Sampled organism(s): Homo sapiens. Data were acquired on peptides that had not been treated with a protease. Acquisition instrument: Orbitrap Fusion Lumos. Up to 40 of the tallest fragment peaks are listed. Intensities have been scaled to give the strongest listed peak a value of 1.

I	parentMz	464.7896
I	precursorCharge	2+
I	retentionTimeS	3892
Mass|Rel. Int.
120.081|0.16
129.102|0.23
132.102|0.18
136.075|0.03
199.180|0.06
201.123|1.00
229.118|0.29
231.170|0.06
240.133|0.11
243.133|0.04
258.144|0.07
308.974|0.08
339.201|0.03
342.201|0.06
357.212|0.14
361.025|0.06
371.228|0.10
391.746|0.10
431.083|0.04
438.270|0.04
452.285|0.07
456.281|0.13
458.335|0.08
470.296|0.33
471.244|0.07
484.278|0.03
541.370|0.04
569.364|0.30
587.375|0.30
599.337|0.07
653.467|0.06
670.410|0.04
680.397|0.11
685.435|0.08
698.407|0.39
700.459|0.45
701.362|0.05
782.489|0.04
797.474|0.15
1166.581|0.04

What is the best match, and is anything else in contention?
1) DLIEKVVI [very likely, 90%]
2) VEIEKVVL [long shot, 5%]

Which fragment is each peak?
y1 132.102
y2 231.170
y4 458.335
y5 587.375
y6 700.459
b2 229.118
b3 342.201
b4 471.244
b5 599.337
b6 698.407
b7 797.474
y5-H2O 569.364
b6-H2O 680.397
a2 201.123
a6 670.410
internal-EK-H2O 240.133
internal-IE 243.133
internal-EK 258.144
internal-EKV-H2O 339.201
internal-EKV 357.212
internal-IEK 371.228
internal-EKVV 456.281
internal-IEKV 470.296

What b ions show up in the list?
b2, b3, b4, b5, b6 and b7.

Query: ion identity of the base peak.
The ion a2 accounts for m/z 201.123: the first 2 residues (DL), charge 1+, minus CO.